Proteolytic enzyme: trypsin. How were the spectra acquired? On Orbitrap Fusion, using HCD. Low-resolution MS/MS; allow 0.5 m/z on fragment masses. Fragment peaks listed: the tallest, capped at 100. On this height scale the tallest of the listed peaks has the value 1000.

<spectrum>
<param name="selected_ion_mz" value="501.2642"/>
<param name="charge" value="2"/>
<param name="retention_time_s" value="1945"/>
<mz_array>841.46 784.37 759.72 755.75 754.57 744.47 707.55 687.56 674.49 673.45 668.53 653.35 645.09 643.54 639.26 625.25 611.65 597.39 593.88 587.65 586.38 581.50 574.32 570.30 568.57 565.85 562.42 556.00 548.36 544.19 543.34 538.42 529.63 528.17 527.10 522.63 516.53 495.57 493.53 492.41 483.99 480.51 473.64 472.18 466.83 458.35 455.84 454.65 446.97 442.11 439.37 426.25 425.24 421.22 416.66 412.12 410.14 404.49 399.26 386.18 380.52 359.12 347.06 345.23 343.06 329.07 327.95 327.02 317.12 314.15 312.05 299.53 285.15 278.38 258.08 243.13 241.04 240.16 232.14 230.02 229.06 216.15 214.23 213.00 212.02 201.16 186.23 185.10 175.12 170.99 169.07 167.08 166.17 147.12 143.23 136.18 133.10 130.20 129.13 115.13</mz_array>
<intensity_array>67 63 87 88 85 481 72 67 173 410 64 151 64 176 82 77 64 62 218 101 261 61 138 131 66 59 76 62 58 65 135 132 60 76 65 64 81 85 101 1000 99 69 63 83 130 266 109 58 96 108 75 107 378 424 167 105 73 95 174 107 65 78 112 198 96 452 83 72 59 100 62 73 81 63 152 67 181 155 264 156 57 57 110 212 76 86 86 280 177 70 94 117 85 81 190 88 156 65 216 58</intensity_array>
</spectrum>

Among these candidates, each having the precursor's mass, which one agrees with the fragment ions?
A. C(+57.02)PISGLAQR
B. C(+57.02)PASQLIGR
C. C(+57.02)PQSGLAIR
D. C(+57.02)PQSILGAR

B (C(+57.02)PASQLIGR).

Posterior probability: 0.99
Matched peaks:
- 492.41: parent-H2O^2
- 744.47: y7
- 329.07: b3
- 421.22: y8^2
- 673.45: y6
- 458.35: y4
- 232.14: y2
- 586.38: y5
- 345.23: y3
- 175.12: y1
- 674.49: y6+i
- 133.10: a1
- 240.16: b2-H2O
- 258.08: b2
- 639.26: b6-H2O
- 841.46: y8
- 527.10: b5-NH3
- 544.19: b5